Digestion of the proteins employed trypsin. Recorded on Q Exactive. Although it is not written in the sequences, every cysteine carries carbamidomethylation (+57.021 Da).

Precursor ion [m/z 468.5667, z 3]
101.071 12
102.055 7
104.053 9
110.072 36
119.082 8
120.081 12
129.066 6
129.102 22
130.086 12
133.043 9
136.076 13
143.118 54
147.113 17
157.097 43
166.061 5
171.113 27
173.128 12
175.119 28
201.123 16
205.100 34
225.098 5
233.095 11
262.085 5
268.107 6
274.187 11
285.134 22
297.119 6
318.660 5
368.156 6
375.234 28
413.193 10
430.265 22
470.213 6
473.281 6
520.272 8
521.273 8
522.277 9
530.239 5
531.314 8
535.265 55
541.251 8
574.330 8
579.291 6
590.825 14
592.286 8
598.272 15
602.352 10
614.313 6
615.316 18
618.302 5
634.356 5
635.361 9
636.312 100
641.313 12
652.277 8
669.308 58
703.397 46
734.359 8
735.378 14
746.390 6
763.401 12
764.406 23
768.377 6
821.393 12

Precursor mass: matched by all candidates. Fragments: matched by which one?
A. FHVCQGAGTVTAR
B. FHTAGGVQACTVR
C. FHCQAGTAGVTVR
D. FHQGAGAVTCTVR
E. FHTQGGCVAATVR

Chosen: D (FHQGAGAVTCTVR). Ion matches (b and y): 2 for A, 6 for B, 7 for C, 14 for D and 4 for E.

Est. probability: 0.99
Fragment ions:
m/z 175.119: y1 +R
m/z 274.187: y2 +V
m/z 375.234: y3 +T
m/z 535.265: y4 +C
m/z 636.312: y5 +T
m/z 318.660: y5(2+)
m/z 735.378: y6 +V
m/z 285.134: b2 +FH
m/z 413.193: b3 +Q
m/z 470.213: b4 +G
m/z 541.251: b5 +A
m/z 598.272: b6 +G
m/z 669.308: b7 +A
m/z 768.377: b8 +V
m/z 618.302: y5-H2O
m/z 652.277: b7-NH3
m/z 641.313: a7
m/z 129.066: internal-GA
m/z 143.118: internal-AV-CO
m/z 171.113: internal-AV
m/z 173.128: internal-VT-CO
m/z 201.123: internal-VT
m/z 262.085: internal-TC
m/z 101.071: Q immonium
m/z 110.072: H immonium
m/z 120.081: F immonium
m/z 133.043: C(cam) immonium